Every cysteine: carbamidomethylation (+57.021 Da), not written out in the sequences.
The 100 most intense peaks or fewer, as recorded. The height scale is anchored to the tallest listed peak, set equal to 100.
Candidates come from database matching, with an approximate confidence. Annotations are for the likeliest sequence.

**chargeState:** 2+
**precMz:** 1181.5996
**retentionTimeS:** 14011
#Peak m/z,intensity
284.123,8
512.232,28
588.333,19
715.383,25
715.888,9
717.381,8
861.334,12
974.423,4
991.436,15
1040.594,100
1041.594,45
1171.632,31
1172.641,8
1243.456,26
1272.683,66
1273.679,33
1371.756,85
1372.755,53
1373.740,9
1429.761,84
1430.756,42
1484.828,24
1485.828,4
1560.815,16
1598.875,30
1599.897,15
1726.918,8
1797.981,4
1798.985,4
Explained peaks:
  588.333 y6
  717.381 y7
  861.334 b8-NH3
  974.423 b9-NH3
  991.436 b9
  1040.594 y10
  1041.594 y10 13C
  1171.632 y11
  1172.641 y11 13C
  1272.683 y12
  1273.679 y12 13C
  1371.756 y13
  1372.755 y13 13C
  1484.828 y14
  1485.828 y14 13C
  1598.875 y15
  1726.918 y16
  1797.981 y17
  1798.985 y17 13C
Top hit: SYGQEAQNIVTMPLLEGLDGVK
Reliability: strong
PTMs: none
Chemical formula: C103H168N26O35S
Theoretical neutral mass: 2361.1886 Da
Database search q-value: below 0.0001
Protein match: Tyrosine--tRNA ligase (tyrS, Q88QQ2)
Taxon: Pseudomonas putida
Measured neutral mass: 2361.185 Da
Residues whose order the peaks leave open: S1-E5, P13-L15, G17-K22

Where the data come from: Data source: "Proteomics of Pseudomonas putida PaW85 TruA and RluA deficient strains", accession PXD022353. Species of origin: Pseudomonas putida KT2440. Conditions of this sample: strain: PaW85 (KT2440 isogenic); material: whole cells; genotype: rluA deletion; medium: M9 glucose + casamino acids; time: mid-log phase. The sample was digested using trypsin. The instrument in this experiment was LTQ Orbitrap XL.